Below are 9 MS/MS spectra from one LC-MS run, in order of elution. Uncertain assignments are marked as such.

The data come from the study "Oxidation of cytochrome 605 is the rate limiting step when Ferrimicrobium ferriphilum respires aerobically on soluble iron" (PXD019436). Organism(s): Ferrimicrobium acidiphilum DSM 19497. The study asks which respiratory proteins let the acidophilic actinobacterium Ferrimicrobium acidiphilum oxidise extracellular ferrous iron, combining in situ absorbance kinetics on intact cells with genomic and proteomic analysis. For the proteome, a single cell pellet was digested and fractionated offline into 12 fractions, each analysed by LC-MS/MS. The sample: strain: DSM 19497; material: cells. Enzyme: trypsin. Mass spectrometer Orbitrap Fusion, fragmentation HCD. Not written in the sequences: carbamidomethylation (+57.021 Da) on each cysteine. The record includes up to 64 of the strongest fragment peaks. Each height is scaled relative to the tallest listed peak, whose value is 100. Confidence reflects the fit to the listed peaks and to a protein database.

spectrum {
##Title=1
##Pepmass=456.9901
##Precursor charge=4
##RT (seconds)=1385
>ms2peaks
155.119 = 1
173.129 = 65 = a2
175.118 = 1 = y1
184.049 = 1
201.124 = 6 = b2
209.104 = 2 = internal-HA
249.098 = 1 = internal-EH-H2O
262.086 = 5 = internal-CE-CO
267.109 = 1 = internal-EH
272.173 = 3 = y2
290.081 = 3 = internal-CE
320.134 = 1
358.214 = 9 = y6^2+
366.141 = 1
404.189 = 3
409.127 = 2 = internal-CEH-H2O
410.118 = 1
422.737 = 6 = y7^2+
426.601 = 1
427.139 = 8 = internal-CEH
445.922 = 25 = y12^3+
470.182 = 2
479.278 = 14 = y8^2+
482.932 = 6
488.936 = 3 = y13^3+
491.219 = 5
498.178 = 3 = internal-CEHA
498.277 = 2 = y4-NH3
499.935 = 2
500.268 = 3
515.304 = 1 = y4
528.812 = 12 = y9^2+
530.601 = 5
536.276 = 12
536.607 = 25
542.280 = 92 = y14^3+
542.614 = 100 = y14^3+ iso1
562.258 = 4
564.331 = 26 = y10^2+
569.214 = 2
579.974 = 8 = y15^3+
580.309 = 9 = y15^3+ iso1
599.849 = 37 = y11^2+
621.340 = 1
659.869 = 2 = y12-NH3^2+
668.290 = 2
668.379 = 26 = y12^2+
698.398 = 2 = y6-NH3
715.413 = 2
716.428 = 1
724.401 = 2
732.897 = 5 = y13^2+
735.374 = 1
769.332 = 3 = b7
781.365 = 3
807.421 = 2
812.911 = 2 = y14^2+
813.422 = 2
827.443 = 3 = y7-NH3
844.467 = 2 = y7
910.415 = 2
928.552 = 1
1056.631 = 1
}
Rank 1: SICEHAAVIETVSRPR
ID confidence: confident, 99%
Molecular formula: C76H129N25O25S
Cleavages seen: 13 of 15
Source protein: Alanine racemase N-terminal domain-containing protein (FEAC_15670, A0A0D8FTM9)
Measured neutral mass: 1823.931 Da
Residues whose order the peaks leave open: T11-V12, S13-R14

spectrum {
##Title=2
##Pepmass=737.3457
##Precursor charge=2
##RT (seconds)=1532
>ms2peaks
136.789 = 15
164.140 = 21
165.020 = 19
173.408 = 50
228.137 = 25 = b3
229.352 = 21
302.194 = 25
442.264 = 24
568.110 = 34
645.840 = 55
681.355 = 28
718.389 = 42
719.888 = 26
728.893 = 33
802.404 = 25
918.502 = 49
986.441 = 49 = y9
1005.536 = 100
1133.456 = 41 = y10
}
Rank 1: GGLIM[Oxidation]TCAATSGYR
ID confidence: possible, 60%
Measured neutral mass: 1472.677 Da

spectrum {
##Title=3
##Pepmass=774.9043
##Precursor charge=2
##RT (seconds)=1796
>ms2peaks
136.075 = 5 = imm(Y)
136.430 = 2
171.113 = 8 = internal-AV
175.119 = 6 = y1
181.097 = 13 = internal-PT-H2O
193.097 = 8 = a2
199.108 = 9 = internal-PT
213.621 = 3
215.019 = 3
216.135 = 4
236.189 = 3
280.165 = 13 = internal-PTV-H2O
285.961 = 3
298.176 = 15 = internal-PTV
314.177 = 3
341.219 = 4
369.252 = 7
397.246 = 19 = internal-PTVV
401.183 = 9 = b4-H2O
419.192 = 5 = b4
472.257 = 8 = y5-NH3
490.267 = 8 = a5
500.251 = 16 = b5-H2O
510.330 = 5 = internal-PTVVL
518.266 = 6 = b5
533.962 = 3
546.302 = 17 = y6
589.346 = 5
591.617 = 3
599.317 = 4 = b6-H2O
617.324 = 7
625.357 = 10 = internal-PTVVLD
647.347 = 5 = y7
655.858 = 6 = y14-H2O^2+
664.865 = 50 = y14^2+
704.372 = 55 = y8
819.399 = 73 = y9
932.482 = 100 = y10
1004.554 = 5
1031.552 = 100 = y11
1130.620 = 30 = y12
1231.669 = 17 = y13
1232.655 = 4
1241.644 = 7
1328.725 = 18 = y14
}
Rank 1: GYPTVVLDGTGGSAVR
ID confidence: confident, 99%
Molecular formula: C67H109N19O23
Cleavages seen: 10 of 15
Source protein: DUF4232 domain-containing protein (FEAC_09000, A0A0D8FWI2)
Measured neutral mass: 1547.794 Da
Residues whose order the peaks leave open: G1-Y2, G11-V15

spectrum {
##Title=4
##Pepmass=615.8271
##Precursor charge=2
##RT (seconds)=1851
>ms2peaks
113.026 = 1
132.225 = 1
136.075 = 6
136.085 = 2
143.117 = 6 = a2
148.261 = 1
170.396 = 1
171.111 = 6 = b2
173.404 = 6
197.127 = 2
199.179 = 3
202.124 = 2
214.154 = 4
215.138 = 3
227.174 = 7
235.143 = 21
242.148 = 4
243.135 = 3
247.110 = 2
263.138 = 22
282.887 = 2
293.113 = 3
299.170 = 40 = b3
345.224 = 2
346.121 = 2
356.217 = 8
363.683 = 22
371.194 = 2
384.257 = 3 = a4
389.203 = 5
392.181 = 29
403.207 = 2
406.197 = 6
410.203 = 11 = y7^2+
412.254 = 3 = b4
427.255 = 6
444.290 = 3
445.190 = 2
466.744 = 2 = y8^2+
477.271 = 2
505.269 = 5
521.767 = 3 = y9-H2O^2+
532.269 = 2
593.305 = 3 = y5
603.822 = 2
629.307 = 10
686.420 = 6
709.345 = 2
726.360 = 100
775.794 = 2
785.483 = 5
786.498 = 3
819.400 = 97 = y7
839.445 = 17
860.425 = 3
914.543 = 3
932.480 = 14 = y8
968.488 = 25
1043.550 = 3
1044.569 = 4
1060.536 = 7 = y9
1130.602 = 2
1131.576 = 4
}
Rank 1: AVQIPEAAFER
ID confidence: probable, 90%
Molecular formula: C55H87N15O17
Cleavages seen: 4 of 10
Source protein: Glutamine synthetase (glnA3, A0A0D8FSF7)
Measured neutral mass: 1229.640 Da
Residues whose order the peaks leave open: A1-V2, P5-E6, A7-R11
Looks chimeric with: VSEEVEIVGLR (2+, m/z 615.34): y3 345.22, y4 444.29, b4 445.19, y6 686.42, y7 785.48, y10 1130.60

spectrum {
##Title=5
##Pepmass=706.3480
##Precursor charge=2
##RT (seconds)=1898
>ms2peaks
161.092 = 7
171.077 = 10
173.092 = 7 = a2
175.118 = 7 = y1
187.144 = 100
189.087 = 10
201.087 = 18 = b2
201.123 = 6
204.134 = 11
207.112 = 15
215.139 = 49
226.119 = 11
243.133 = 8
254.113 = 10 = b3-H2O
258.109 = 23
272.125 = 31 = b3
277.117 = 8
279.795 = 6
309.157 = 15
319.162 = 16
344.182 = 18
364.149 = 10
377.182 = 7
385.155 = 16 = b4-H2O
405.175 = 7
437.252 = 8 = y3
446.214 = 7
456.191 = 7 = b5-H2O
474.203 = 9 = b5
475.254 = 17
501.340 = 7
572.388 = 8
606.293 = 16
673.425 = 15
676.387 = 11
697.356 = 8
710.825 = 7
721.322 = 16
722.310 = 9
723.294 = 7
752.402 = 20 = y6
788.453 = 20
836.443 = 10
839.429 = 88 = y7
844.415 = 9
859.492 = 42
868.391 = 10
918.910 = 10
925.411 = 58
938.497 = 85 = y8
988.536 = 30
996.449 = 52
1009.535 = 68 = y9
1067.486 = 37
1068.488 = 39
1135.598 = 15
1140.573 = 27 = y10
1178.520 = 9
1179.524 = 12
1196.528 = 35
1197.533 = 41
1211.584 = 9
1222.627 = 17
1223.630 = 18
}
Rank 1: EAAMAVSSLDYVR
ID confidence: confident, 99%
Molecular formula: C60H98N16O21S
Cleavages seen: 8 of 12
Source protein: 6-aminohexanoate-cyclic-dimer hydrolase (nylA2, A0A0D8FW29)
Measured neutral mass: 1410.681 Da
Residues whose order the peaks leave open: E1-A2, S8-D10, Y11-V12
Looks chimeric with: TLEAAGFDMGVDGK (2+, m/z 705.83): y2 204.13, b2 215.14, y3 319.16, b3 344.18, y5 475.25, y6 606.29, y7 721.32, y8 868.39, y9 925.41, y10 996.45, y11 1067.49, y12 1196.53

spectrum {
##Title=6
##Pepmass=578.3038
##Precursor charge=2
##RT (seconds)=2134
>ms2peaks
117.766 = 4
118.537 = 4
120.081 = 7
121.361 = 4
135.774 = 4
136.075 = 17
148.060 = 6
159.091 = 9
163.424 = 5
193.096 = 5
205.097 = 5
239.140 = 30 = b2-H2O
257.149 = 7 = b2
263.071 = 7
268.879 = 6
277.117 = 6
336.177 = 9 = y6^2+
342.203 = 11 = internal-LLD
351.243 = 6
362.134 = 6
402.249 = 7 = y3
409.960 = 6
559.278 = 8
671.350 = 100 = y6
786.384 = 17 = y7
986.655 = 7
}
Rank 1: [Acetyl]-TLLDPGDVQR
ID confidence: probable, 90%
Molecular formula: C49H82N14O18
Cleavages seen: 4 of 9
Source protein: ATP-binding protein (FEAC_07720, A0A0D8FVM5)
Measured neutral mass: 1154.593 Da
Residues whose order the peaks leave open: T1-L2, P5-D7, V8-R10

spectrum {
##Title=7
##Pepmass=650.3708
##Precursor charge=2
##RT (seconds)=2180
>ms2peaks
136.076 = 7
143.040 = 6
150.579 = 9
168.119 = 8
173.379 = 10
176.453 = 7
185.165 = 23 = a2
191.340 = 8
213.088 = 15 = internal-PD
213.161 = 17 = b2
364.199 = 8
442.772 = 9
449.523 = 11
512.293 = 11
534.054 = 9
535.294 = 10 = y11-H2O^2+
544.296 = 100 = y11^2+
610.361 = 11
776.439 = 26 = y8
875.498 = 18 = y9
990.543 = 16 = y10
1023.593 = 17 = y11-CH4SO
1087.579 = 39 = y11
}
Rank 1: LVPDVAM[Oxidation]IAVGAK
ID confidence: probable, 90%
Molecular formula: C58H102N14O17S
Cleavages seen: 4 of 12
Source protein: Pseudomonalisin (pcp2, A0A0D8FUU4)
Measured neutral mass: 1298.727 Da
Residues whose order the peaks leave open: L1-V2, A6-K13

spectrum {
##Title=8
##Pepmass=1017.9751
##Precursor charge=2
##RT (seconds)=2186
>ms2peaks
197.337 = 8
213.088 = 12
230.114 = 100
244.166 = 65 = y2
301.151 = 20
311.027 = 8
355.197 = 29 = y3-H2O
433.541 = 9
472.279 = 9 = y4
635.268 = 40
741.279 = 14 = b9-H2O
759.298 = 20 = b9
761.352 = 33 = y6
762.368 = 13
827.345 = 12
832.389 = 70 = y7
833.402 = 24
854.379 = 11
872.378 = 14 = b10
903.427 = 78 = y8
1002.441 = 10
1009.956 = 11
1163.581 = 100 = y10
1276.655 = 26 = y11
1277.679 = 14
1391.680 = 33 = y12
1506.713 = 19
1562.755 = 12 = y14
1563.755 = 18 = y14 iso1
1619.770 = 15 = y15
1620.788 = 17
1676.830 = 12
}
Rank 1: VGSDGGGNDLFLAACEVEPK
ID confidence: confident, 99%
Molecular formula: C86H135N23O32S
Cleavages seen: 10 of 19
Source protein: 4-diphosphocytidyl-2-C-methyl-D-erythritol kinase (ispE, A0A0D8FXG5)
Measured neutral mass: 2033.936 Da
Residues whose order the peaks leave open: V1-G5, G7-N8, F11-L12, C15-E16, V17-E18, P19-K20

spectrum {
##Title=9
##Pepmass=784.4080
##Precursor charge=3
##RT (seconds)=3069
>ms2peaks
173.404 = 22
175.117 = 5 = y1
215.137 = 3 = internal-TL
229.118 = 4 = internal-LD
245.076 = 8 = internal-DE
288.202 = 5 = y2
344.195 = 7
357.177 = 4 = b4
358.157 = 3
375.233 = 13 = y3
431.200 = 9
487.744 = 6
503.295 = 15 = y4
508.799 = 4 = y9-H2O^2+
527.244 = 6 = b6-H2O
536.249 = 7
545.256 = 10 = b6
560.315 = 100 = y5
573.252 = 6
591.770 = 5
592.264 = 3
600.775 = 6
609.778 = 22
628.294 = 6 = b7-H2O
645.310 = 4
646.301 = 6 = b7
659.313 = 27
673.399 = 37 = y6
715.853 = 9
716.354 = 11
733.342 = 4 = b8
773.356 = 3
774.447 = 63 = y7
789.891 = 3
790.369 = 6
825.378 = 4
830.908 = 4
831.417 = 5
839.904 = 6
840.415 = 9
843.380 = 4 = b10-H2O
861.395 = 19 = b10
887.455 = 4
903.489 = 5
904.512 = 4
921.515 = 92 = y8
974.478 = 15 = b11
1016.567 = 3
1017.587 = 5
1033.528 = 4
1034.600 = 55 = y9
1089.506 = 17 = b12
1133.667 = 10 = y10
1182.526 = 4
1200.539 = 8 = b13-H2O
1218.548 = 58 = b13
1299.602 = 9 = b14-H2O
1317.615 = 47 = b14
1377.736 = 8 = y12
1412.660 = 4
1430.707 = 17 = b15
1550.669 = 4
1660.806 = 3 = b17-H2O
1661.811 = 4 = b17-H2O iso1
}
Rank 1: PASTSTTSGALDEVLFTLGQSLR
ID confidence: confident, 99%
Molecular formula: C101H167N27O37
Cleavages seen: 17 of 22
Source protein: MarR family protein (FEAC_28320, A0A0D8FT45)
Measured neutral mass: 2350.202 Da
Residues whose order the peaks leave open: P1-T4, S5-T6, G9-A10